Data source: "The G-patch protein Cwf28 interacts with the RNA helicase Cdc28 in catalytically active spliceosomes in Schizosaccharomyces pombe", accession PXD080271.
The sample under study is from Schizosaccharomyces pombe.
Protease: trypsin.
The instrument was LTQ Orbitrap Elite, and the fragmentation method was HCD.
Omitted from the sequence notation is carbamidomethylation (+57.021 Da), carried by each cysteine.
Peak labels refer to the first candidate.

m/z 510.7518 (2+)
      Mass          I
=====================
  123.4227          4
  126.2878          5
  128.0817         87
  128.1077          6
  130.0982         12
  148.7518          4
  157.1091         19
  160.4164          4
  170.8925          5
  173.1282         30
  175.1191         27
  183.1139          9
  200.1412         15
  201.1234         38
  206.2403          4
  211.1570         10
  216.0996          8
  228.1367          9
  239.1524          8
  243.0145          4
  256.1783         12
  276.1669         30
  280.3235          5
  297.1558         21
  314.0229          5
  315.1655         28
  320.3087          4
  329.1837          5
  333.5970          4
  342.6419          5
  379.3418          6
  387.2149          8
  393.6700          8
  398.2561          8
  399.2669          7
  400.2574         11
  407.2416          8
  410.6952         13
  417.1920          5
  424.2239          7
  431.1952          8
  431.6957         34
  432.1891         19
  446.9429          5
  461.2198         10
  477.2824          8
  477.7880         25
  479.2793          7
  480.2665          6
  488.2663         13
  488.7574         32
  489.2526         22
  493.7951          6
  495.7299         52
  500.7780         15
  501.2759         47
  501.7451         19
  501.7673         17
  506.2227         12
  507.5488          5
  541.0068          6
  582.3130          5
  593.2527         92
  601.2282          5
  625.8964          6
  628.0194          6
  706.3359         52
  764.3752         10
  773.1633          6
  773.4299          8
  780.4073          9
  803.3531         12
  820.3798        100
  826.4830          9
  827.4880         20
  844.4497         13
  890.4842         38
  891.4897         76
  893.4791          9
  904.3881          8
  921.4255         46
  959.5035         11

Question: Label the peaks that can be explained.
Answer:
175.1191 → y1 +R
276.1669 → y2 +T
506.2227 → y4 +DD
593.2527 → y5 +S
706.3359 → y6 +L
820.3798 → y7 +N
410.6952 → y7(2+)
921.4255 → y8 +T
461.2198 → y8(2+)
201.1234 → b2 +VT
315.1655 → b3 +N
157.1091 → y1-18
803.3531 → y7-17
183.1139 → b2-18
297.1558 → b3-18
173.1282 → a2
501.7451 → precursor-18(2+)
329.1837 → internal TNL

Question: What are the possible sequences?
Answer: VTNLSDDTR
ID confidence: 0.99
Also possible: none found